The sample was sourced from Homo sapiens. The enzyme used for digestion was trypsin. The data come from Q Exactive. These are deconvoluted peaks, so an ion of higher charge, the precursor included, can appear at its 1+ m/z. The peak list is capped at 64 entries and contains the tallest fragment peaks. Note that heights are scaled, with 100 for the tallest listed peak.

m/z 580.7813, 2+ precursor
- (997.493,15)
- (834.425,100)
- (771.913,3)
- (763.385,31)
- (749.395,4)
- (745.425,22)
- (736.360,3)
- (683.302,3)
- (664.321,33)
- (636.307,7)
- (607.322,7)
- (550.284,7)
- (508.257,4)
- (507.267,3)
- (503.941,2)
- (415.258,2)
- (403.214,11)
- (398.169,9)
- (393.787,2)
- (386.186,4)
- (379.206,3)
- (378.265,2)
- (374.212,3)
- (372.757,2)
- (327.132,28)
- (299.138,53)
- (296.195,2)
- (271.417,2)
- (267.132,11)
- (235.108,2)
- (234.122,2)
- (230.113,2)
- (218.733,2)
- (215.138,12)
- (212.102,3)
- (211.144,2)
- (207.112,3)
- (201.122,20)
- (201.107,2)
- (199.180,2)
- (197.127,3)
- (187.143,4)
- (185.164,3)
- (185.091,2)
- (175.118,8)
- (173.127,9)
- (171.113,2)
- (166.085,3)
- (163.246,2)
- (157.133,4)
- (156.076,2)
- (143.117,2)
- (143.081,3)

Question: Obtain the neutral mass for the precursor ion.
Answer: 1159.548 Da; that is (m/z − 1.00728) times 2.

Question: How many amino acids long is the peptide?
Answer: Residues: 9.

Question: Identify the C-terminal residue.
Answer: The residue is arginine (R).

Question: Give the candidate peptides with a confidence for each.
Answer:
- YYAVNFPMR (confidence 99%)

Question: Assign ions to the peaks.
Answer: 143.117 is AV-CO internal; 171.113 is AV internal; 175.118 is y1; 207.112 is YA-CO internal; 235.108 is YA internal; 267.132 is y4-NH3 2+; 299.138 is a2; 327.132 is b2; 386.186 is y3-NH3; 398.169 is b3; 403.214 is y3; 550.284 is y4; 664.321 is y5; 763.385 is y6; 834.425 is y7; 997.493 is y8

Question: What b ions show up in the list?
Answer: b2 and b3.

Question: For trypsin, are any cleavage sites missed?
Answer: No missed cleavages.